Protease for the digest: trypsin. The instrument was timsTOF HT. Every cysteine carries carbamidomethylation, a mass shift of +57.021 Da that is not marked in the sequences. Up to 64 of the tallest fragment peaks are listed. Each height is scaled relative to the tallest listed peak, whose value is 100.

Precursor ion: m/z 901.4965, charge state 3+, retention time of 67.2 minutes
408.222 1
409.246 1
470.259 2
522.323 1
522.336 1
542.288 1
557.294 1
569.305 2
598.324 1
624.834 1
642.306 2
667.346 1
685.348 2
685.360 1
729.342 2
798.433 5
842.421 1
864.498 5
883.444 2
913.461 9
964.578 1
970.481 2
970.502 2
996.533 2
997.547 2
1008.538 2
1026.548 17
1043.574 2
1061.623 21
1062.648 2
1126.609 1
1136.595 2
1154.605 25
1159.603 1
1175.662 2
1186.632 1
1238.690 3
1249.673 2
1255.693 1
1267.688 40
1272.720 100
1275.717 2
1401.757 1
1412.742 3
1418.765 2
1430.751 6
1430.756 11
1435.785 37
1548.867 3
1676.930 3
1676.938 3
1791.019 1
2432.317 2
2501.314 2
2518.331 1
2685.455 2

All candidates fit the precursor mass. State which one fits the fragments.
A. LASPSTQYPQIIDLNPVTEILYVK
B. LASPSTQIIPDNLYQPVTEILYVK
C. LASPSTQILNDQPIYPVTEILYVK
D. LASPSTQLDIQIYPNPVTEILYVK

D
How many b and y ions match? 9 for A, 8 for B, 8 for C and 18 for D.

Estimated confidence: near certain, 99%
Ions assigned: 408.222 internal-PNPV | 409.246 y3 | 470.259 internal-QLDI | 522.323 y4 | 557.294 b6 | 642.306 internal-PSTQLD | 667.346 b7-H2O | 685.348 b7 | 798.433 b8 | 913.461 b9 | 964.578 y8 | 1008.538 b10-H2O | 1026.548 b10 | 1061.623 y9 | 1126.609 a11 | 1136.595 b11-H2O | 1154.605 b11 | 1175.662 y10 | 1249.673 b12-H2O | 1255.693 y11-NH3 | 1267.688 b12 | 1272.720 y11 | 1412.742 b13-H2O | 1418.765 y12-NH3 | 1430.751 b13 | 1435.785 y12 | 1548.867 y13 | 1676.930 y14 | 2501.314 y22-NH3 | 2518.331 y22